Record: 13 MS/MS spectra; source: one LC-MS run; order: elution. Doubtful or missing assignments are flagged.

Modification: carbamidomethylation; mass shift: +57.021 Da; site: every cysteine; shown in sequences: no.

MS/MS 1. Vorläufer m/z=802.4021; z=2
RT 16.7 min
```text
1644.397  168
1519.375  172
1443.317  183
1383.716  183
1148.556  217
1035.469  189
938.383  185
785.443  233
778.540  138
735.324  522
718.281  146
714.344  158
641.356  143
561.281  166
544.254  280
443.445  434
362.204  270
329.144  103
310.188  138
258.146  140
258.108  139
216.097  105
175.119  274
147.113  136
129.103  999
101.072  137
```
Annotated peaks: -
Assignment: unknown

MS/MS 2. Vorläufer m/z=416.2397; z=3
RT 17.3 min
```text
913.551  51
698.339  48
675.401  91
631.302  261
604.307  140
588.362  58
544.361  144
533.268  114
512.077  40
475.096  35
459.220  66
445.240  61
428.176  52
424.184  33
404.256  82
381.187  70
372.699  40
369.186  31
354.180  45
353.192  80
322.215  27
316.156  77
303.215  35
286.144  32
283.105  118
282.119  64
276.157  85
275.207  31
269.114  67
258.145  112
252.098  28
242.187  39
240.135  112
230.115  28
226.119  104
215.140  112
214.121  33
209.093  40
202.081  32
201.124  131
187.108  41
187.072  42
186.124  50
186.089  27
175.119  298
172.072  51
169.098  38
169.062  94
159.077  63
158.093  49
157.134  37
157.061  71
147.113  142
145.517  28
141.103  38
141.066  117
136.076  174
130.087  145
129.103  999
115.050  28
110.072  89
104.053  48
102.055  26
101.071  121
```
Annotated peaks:
129.103: y1-18
130.087: y1-17
147.113: y1
258.145: y2-18
675.401: y6
276.157: y2
404.256: y3
459.220: b4
588.362: y5
202.081: b2
230.115: b4^2
102.055: Imm-E
Assignment: SNKEISAIKEK
Confidence in the match: 0.90
Other contenders: none
Matched intensity: 33%
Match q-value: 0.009

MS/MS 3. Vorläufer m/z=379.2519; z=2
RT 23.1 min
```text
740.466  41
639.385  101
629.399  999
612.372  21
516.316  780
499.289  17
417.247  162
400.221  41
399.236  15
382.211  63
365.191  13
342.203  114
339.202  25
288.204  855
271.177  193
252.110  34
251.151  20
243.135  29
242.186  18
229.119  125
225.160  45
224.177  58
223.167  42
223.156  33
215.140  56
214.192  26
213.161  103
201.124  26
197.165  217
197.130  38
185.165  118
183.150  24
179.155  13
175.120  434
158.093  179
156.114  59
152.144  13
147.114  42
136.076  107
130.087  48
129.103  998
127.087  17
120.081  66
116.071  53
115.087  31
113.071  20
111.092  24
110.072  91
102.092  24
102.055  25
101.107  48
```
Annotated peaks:
629.399: y6
129.103: y1-18
516.316: y5
224.177: b2-18
101.107: a1
130.087: y1-17
225.160: b2-17
147.114: y1
214.192: a2
612.372: y6-17
242.186: b2
499.289: y5-17
Assignment: KLALANK
Confidence in the match: 0.30
Other contenders: other (prob. 0.70)

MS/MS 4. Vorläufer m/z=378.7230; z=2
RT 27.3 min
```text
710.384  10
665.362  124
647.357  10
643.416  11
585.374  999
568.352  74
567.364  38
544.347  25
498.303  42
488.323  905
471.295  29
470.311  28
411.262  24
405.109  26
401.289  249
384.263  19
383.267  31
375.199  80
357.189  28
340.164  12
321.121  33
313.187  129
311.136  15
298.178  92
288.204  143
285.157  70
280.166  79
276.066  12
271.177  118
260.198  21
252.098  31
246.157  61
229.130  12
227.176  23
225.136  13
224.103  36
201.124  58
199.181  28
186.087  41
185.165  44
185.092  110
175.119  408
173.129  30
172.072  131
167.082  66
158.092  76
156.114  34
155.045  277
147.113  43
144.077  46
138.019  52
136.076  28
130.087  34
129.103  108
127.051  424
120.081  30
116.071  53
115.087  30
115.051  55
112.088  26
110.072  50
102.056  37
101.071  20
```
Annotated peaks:
585.374: y5
488.323: y4
175.119: y1
155.045: b2-17
401.289: y3
288.204: y2
172.072: b2
271.177: y2-17
185.092: int. PS
298.178: int. PSL
280.166: int. PSL-18
158.092: y1-17
568.352: y5-17
167.082: int. PS-18
201.124: int. SL
144.077: a2
567.364: y5-18
252.098: b3-17
173.129: int. SL-28
471.295: y4-17
199.181: int. LL-28
470.311: y4-18
112.088: Imm-R-17
411.262: int. PSLL
227.176: int. LL
384.263: y3-17
Assignment: GNPSLLR
Confidence in the match: 0.95
Other contenders: none
Matched intensity: 69%
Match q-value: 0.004

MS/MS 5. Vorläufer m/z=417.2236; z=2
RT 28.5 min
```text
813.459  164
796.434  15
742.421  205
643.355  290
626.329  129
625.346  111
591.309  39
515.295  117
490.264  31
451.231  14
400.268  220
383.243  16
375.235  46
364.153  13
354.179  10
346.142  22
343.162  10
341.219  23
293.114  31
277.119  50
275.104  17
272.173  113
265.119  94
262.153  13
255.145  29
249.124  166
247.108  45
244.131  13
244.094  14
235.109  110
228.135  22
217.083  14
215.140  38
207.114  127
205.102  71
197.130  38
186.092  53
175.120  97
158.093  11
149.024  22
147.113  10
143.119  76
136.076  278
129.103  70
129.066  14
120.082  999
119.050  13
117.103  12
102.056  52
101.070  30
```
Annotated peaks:
175.120: y1
102.056: Imm-E
375.235: y3
197.130: b2-18
215.140: b2
490.264: y4
262.153: y2
158.093: y1-17
Assignment: TIEDISR
Confidence in the match: 0.80
Other contenders: other (prob. 0.20)
Likely interfering peptide: FEYAVQDKPR, charge 3, m/z 418.22; its peaks: y2 272.173, b2 277.119, y3 400.268, y4 515.295, y5 643.355, y6 742.421, y7 813.459

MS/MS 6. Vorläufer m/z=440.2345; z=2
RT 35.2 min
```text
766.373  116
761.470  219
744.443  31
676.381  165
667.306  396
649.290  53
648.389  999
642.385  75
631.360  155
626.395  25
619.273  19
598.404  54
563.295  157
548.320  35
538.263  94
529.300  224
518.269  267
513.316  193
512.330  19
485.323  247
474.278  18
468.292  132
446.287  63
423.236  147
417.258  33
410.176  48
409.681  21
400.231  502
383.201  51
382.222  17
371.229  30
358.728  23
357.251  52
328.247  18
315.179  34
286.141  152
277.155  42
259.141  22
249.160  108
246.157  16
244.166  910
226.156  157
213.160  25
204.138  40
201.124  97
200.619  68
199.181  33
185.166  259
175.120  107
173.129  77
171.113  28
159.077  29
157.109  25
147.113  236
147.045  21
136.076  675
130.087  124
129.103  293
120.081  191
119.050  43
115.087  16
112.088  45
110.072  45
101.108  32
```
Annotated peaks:
667.306: y5
185.166: a2
120.081: Imm-F
423.236: y3
766.373: y6
175.120: y1
538.263: y4
649.290: y5-18
112.088: Imm-R-17
213.160: b2
157.109: y1-18
259.141: y2-17
Assignment: LVEDFTR
Confidence in the match: 0.90
Other contenders: none
Matched intensity: 17%
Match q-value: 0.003
Protein: Methyltransferase (FUT82_07570, A0A0B7H050)
Likely interfering peptide: RKDIYLGDIPK, charge 3, m/z 439.92; its peaks: y1 147.113, y2 244.166, y3 357.251, b3 400.231, b4 513.316, y5 529.300, y6 642.385, b5 676.381

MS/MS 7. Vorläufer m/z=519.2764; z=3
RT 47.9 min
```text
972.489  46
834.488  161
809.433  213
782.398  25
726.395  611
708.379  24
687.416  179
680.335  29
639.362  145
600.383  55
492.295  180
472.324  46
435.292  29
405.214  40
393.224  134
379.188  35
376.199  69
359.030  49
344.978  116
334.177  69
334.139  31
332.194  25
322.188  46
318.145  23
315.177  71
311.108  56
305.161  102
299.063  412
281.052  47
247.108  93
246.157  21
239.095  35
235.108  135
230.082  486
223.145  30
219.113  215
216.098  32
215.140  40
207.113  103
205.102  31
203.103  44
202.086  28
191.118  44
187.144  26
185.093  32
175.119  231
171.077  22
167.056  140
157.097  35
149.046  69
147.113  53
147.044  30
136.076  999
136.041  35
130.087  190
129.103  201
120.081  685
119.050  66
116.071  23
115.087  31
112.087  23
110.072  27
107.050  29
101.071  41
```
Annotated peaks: -
Assignment: unidentified

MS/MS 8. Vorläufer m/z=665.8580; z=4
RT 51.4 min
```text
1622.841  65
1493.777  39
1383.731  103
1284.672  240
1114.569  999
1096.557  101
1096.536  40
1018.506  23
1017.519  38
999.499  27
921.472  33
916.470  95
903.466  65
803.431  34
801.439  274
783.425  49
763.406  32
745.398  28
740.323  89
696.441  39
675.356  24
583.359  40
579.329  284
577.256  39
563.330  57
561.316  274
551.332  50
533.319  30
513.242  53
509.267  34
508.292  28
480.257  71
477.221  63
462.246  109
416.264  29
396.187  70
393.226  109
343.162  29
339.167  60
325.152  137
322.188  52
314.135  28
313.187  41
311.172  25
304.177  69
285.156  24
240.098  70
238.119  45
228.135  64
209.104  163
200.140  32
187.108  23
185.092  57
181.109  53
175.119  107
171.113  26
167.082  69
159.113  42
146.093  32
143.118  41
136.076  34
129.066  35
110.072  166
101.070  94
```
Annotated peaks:
1114.569: y9
579.329: b6
801.439: y6
561.316: b6-18
1284.672: y11
110.072: Imm-H
209.104: b2
393.226: b4
462.246: b5-18
175.119: y1
1383.731: y12
1096.557: y9-18
916.470: y7
101.070: Imm-Q
480.257: b5
167.082: int. PS-18
304.177: b3-18
1622.841: y14-17
903.466: b10-18
228.135: int. VQ
185.092: int. PS
563.330: y4
181.109: a2
322.188: b3
551.332: a6
783.425: y6-18
159.113: int. SV-28
143.118: int. GL-28
1493.777: y13-18
1017.519: y8
509.267: y8^2
921.472: b10
200.140: int. VQ-28
763.406: b8
343.162: int. PSAS
416.264: y3
745.398: b8-18
314.135: int. PTD
999.499: y8-18
171.113: int. GL
285.156: int. QVG
187.108: int. SV
Assignment: HALASVPSASVQQVGLPTDHTFQIR as its M+1 isotope
Confidence in the match: 0.90
Other contenders: none
Matched intensity: 81%

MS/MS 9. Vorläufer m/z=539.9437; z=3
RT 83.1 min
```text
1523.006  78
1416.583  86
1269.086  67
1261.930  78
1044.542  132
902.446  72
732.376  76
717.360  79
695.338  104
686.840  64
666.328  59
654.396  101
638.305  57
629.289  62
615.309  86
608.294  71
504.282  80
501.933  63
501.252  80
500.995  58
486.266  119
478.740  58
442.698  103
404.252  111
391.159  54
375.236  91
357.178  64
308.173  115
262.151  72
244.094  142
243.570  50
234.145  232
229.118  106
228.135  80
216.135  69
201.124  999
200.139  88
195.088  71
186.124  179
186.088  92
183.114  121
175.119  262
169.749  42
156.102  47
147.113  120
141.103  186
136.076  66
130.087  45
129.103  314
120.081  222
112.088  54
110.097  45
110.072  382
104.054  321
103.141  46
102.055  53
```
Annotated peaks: -
Assignment: unassigned
Some peaks fit a peptide that may have been co-isolated: KATLDGMANVLNEFLHGISK, charge 4, m/z 540.29; its peaks: y1 147.113, b2 200.139, y2 234.145, y4 404.252, y6 654.396, b7 717.360, b9 902.446, y9 1044.542

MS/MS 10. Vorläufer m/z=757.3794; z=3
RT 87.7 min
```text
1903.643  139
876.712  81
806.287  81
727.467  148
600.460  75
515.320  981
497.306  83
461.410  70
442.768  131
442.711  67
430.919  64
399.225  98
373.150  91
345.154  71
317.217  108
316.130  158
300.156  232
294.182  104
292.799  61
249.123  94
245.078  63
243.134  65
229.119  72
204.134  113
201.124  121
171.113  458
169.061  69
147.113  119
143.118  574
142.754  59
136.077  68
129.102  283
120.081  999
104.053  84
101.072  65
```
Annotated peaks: -
Assignment: unidentified
Some peaks fit a peptide that may have been co-isolated: GLEVLIMSDEIDDIVIPTIGK, charge 3, m/z 757.41; its peaks: y1 147.113, b2 171.113, y2 204.134, b3 300.156, y3 317.217, b4 399.225, y5 515.320, y7 727.467

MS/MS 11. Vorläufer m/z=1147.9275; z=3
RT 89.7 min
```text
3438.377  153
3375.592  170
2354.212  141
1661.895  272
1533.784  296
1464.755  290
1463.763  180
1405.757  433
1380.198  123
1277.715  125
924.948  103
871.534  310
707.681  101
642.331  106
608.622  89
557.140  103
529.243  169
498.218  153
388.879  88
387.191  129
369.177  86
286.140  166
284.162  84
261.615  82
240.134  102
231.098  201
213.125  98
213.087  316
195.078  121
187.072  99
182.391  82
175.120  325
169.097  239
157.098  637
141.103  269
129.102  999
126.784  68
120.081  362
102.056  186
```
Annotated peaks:
129.102: a2
157.098: b2
1405.757: y12
120.081: Imm-F
175.120: y1
213.087: int. ET-18
871.534: y8
1661.895: y14
141.103: int. PA-28
169.097: int. PA
231.098: int. ET
102.056: Imm-E
1463.763: y26^2
286.140: b3
498.218: b5-18
387.191: b4
369.177: b4-18
Assignment: GVETEPAFSGSIIDTFEKQEEYIQAASLLLR
Confidence in the match: 0.90
Other contenders: none
Matched intensity: 65%
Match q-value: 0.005

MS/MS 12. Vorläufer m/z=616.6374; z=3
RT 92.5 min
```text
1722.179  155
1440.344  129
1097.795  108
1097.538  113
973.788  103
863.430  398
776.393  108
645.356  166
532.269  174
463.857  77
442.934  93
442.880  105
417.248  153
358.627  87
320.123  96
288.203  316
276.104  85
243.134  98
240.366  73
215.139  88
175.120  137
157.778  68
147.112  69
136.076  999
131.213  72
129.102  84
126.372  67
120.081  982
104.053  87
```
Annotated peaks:
136.076: Imm-Y
120.081: Imm-F
863.430: y7
288.203: y2
532.269: y4
645.356: y5
417.248: y3
175.120: y1
776.393: y6
243.134: b2
320.123: int. GFD
215.139: a2
104.053: Imm-M
Assignment: LEGFDIFYSMLDEIR
Confidence in the match: 0.98
Other contenders: none
Matched intensity: 72%
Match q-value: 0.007
Protein: Protein translocase subunit SecA (secA, A0AAE6M922)

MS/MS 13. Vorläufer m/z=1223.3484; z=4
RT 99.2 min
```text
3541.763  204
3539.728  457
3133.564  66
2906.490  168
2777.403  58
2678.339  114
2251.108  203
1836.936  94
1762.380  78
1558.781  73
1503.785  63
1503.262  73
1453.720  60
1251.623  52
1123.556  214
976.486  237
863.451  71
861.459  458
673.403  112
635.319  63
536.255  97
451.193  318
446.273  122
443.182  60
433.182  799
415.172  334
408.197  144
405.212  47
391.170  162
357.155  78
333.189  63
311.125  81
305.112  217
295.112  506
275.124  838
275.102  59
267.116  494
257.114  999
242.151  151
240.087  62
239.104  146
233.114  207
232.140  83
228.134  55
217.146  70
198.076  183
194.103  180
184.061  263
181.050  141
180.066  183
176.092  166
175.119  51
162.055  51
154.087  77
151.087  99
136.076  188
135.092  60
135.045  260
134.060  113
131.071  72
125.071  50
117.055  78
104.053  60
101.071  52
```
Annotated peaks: -
Assignment: no confident match

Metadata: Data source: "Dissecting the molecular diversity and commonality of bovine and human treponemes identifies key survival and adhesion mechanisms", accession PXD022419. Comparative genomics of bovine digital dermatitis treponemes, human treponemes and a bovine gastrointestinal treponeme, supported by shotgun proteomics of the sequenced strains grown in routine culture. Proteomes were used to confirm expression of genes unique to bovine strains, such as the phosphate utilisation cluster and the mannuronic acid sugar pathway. Experimental condition: material: cell pellet. Enzymatic digestion was performed using trypsin. The instrument used was Q Exactive.